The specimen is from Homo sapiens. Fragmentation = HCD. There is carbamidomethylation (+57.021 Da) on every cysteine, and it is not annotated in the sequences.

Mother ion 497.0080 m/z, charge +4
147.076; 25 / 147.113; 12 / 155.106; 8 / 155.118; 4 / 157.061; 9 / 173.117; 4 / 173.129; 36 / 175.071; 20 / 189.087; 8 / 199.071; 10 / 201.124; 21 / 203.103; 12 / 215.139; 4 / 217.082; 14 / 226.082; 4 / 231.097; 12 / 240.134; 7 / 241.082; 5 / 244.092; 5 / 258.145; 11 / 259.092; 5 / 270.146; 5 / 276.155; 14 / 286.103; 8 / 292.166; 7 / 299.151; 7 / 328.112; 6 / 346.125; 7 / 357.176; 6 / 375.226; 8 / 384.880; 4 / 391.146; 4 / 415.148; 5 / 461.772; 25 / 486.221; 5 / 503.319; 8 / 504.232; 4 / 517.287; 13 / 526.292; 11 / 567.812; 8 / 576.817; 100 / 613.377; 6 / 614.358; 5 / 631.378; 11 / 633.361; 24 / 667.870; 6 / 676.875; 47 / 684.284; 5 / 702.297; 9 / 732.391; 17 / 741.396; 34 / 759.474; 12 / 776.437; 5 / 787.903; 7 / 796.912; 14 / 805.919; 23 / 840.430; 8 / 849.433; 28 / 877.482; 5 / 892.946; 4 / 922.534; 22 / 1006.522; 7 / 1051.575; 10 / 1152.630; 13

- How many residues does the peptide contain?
  The peptide has 17 residues.

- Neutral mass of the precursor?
  The neutral mass is 1984.003 Da, from (m/z − 1.00728) × 4.

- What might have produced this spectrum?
  LSSSEESITEYKQKVEK
Conf.: 0.99
Competing matches: none in contention

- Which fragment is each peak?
  147.076 [internal-SS-CO], 147.113 [y1+], 157.061 [internal-SS-H2O], 173.129 [a2+], 175.071 [internal-SS], 189.087 [internal-SE-CO], 199.071 [internal-SE-H2O], 201.124 [b2+], 203.103 [internal-TE-CO], 215.139 [internal-IT], 217.082 [internal-SE], 231.097 [internal-TE], 241.082 [internal-EE-H2O], 258.145 [y2-H2O+], 259.092 [internal-EE], 270.146 [b3-H2O+], 276.155 [y2+], 292.166 [internal-YK], 328.112 [internal-SEE-H2O], 346.125 [internal-SEE], 357.176 [b4-H2O+], 375.226 [y3+], 384.880 [y9+++], 391.146 [internal-SSSE], 461.772 [y7++], 486.221 [b5-H2O+], 503.319 [y4+], 504.232 [b5+], 517.287 [y8-H2O++], 526.292 [y8++], 567.812 [y9-H2O++], 576.817 [y9++], 614.358 [y5-NH3+], 631.378 [y5+], 633.361 [y10++], 667.870 [y11-H2O++], 676.875 [y11++], 702.297 [b7-H2O+], 732.391 [y12-H2O++], 741.396 [y12++], 759.474 [y6+], 796.912 [y13-H2O++], 805.919 [y13++], 840.430 [y14-H2O++], 849.433 [y14++], 892.946 [y15++], 922.534 [y7+], 1051.575 [y8+], 1152.630 [y9+]

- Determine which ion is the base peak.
  The peak at m/z 576.817 is the ion y9++, which here means the last 9 residues (TEYKQKVEK), charge 2+.